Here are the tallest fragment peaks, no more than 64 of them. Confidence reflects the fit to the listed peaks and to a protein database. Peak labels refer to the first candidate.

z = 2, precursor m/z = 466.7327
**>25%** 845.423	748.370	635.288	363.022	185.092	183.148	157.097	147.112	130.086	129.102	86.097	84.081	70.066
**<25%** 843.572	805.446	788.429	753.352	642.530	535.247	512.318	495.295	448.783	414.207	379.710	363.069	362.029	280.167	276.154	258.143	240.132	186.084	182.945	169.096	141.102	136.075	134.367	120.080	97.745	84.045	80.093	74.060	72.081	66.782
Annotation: {"70.066": "immonium P", "74.060": "immonium T", "84.045": "immonium E-H2O", "84.081": "immonium K-NH3", "86.097": "immonium L/I", "129.102": "y1-H2O+", "130.086": "y1-NH3+", "147.112": "y1+", "157.097": "a2+", "185.092": "b2+", "258.143": "y2-H2O+", "276.154": "y2+", "280.167": "b3-H2O+", "414.207": "y7-H2O++", "635.288": "y5+", "748.370": "y6+", "845.423": "y7+"}
Potential peptides:
  SPLTEEEK 99%
Modifications: none
Monoisotopic mass: 931.4498 Da
Precursor error: +1.1 ppm
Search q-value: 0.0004
Protein: Quinol:cytochrome c oxidoreductase monoheme cytochrome subunit (SAMN05444388_101277, A0A1M6RCA4)
Residues: 88-95
Precursor neutral mass: 931.451 Da
Order not fixed by the main ion series: T4-E6

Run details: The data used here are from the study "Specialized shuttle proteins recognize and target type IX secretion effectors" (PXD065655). The sample comes from Flavobacterium johnsoniae. The peptides come from proteins digested with trypsin. Mass spectrometer used: Q Exactive Plus. The peak lists were processed by MaxQuant, which moves fragments of known charge to their 1+ m/z.